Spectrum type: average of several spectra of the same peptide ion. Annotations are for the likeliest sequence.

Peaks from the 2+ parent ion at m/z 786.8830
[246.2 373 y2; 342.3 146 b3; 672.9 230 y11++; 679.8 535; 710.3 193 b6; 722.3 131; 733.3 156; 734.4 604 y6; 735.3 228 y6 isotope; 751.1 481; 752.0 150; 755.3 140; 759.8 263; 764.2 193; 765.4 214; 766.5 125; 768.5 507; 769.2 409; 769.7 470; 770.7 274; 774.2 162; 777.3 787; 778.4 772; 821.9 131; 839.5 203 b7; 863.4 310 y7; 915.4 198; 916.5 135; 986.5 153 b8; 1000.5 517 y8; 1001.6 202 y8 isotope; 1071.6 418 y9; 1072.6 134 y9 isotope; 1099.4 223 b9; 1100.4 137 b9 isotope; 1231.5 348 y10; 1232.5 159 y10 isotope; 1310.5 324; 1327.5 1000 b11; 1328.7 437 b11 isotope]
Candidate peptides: {"NNLC[Carbamidomethyl]AHEFILDAR": "99%"}
Modifications: carbamidomethylation on C4
Formula: C67H105N21O21S
Calculated mass: 1571.7515 Da
Explained intensity: 48%
Source protein: Putative glycine dehydrogenase (decarboxylating), mitochondrial (gcv2, Q09785)

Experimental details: Biological source: Schizosaccharomyces pombe. Fragmentation: CID. Fragment masses are of low resolution, good to about 0.5 m/z.